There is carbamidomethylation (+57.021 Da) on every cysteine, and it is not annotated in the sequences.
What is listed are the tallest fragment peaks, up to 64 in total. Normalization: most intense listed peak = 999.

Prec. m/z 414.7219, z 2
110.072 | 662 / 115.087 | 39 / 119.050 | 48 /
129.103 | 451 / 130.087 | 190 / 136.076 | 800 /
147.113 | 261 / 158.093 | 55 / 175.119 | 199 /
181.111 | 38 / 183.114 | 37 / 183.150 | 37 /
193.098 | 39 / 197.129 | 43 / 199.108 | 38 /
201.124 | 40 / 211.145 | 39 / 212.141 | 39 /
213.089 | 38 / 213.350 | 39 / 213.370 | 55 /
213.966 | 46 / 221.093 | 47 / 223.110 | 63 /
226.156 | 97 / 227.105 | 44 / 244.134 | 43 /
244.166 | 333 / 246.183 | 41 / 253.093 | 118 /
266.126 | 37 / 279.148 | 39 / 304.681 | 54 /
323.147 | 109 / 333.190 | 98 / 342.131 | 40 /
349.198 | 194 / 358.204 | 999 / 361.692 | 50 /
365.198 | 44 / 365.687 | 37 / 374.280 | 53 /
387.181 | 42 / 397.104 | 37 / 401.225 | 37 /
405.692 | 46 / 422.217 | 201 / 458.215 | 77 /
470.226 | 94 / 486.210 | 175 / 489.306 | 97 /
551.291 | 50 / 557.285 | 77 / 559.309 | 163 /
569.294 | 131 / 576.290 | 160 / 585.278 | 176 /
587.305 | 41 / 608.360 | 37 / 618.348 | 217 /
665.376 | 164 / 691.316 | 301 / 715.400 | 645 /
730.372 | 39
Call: YGGHAVPK (firm)
PTMs: none
Formula: C38H57N11O10
Calculated monoisotopic mass: 827.4290 Da
Explained intensity: 44%
Bond coverage: 5 of 7
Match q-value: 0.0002
Precursor neutral mass: 827.429 Da
Order not fixed by the main ion series: G3-A5
Fragment annotation: 110.072 [H immonium], 129.103 [y1-18], 130.087 [y1-17], 136.076 [Y immonium], 147.113 [y1], 193.098 [a2], 221.093 [b2], 226.156 [y2-18], 244.166 [y2], 266.126 [int GHA], 304.681 [y6(2+)], 323.147 [int GGHA], 333.190 [y7(2+)], 458.215 [a5], 486.210 [b5], 557.285 [a6], 585.278 [b6], 608.360 [y6], 665.376 [y7]

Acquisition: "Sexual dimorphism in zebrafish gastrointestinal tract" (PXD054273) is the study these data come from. Organism(s): Danio rerio. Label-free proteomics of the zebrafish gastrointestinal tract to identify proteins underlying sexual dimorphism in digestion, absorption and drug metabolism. Protein digestion was performed with trypsin. Spectra from Q Exactive HF, fragmentation method HCD.